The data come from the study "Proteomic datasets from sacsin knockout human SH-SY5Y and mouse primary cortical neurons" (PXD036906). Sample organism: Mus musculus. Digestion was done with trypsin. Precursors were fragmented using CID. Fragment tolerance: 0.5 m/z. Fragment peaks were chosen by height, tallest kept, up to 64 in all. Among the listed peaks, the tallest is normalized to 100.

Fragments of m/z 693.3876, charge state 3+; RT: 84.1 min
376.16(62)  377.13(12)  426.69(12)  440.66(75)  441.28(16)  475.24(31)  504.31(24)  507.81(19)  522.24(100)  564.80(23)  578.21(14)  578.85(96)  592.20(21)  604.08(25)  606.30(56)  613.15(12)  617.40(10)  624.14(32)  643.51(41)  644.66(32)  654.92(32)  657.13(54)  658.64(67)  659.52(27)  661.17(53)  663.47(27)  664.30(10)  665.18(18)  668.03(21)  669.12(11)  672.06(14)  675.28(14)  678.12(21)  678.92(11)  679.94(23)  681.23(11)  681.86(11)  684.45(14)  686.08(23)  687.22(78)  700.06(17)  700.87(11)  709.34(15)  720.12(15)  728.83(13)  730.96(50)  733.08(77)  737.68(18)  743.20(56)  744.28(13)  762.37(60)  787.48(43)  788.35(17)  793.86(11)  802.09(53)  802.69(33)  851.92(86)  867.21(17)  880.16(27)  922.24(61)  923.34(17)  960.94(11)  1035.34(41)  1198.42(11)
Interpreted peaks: 376.16 y1 +K(tmt); 475.24 y2 +V; 604.08 y3 +E; 661.17 y4 +G; 762.37 y5 +T; 922.24 y6 +C(cam); 1035.34 y7 +L; 1198.42 y8 +Y; 668.03 y9^2+ +H; 743.20 b4; 880.16 b5 +H; 440.66 b5^2+; 522.24 b6^2+ +Y; 578.85 b7^2+ +L; 658.64 b8^2+ +C(cam); 709.34 b9^2+ +T; 737.68 b10^2+ +G; 802.09 b11^2+ +E; 851.92 b12^2+ +V; 728.83 b10-H2O^2+; 687.22 precursor-H2O^3+; 377.13 y1 iso1; 744.28 b4 iso1; 923.34 y6 iso1
Proposed peptide: (tmt)-LTWLHYLC(cam)TGEVK(tmt)
Confidence: 0.99
PTMs: a TMT 6/10/11-plex tag on the N-terminus, carbamidomethylation on C8 and a TMT 6/10/11-plex tag on K13 | Elemental formula: C91[13C]8H154N20[15N]2O24S | Share of listed intensity explained: 54% | Cleavages seen: 9 of 12 | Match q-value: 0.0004 | Taxon: Mus musculus | Observed mass: 2077.141 Da